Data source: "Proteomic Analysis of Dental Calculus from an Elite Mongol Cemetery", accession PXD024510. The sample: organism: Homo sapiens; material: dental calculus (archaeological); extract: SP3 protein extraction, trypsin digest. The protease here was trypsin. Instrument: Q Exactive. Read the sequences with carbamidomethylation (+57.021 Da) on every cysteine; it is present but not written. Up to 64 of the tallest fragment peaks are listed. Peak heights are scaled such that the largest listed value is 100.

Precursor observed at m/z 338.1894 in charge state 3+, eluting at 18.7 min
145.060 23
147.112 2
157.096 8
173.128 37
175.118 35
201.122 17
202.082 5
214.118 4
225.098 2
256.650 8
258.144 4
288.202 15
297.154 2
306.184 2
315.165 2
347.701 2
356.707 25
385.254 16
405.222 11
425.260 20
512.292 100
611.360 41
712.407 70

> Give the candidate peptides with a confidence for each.
GSRTVSHLR
Est. probability: 90%

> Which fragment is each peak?
145.060 is b2 | 173.128 is TV-CO internal | 175.118 is y1 | 201.122 is TV internal | 225.098 is SH internal | 256.650 is y4++ | 288.202 is y2 | 306.184 is y5++ | 347.701 is y6-H2O++ | 356.707 is y6++ | 425.260 is y3 | 512.292 is y4 | 611.360 is y5 | 712.407 is y6